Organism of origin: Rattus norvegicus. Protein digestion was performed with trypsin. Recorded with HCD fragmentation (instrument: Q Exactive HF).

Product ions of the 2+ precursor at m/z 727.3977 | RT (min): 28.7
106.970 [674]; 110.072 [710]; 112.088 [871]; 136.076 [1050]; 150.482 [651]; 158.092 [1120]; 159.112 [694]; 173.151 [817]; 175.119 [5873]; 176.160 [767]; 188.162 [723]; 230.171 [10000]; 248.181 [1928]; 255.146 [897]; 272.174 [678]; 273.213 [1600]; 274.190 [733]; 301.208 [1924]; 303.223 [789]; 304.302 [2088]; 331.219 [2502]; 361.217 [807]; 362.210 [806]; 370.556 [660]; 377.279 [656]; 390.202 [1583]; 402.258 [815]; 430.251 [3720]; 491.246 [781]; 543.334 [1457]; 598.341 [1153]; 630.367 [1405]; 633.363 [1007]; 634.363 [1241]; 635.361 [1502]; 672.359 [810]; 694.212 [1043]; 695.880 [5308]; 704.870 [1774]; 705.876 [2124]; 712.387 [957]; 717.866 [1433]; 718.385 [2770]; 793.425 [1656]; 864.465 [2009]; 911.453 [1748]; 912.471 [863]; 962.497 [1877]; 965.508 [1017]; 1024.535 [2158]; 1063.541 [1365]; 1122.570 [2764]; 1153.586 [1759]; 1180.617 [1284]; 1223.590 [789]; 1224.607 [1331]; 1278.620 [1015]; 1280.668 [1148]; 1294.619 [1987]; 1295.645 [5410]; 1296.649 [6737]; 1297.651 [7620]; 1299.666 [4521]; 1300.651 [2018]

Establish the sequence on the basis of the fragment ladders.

The precursor has m/z 727.3977 and charge 2+, which gives a neutral mass of 1452.781 Da.

y series, read from the C-terminus, starting from water plus a proton (19.018):
y1 175.119: +156.101 = R
y2 274.190: +99.071 = V
y3 361.217: +87.027 = S
y? 911.453: +550.236 = a stretch of undetermined residues
y? 1024.535: +113.082 = L/I
y? 1153.586: +129.051 = E
Between the last y ion and the whole peptide (MH+): 300.20 = A with the terminal +229.16

b ladder, read from the N-terminal end, beginning with a proton (1.007):
b1 301.208: +300.201 = A with the terminal +229.16
b2 430.251: +129.043 = E
b3 543.334: +113.083 = L/I
b4 630.367: +87.033 = S
b5 793.425: +163.058 = Y
b6 864.465: +71.040 = A
b7 965.508: +101.043 = T
b9 1180.617: +215.109 = possibly N + T, or Q + S
From the last b ion to the whole peptide (MH+ - H2O): 255.16 = possibly R + V

The complement of y 361.217 lies 128.07 from b 965.508: Q

So the match is (+229.16)-AELSYATQSVR, and its mass works out to 1452.778 Da. Caveat: nothing in these steps tells L from I.

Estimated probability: 99%
Fragment ions: {"y1": 175.119, "y2": 274.190, "y3": 361.217, "y8": 911.453, "y9": 1024.535, "y10": 1153.586, "b1": 301.208, "b2": 430.251, "b3": 543.334, "b4": 630.367, "b5": 793.425, "b6": 864.465, "b7": 965.508, "b9": 1180.617, "y1-17": 158.092, "a1": 273.213, "a2": 402.258, "precursor-18(2+)": 718.385, "Imm-R-17": 112.088, "Imm-Y": 136.076, "cleaved tag": 230.171}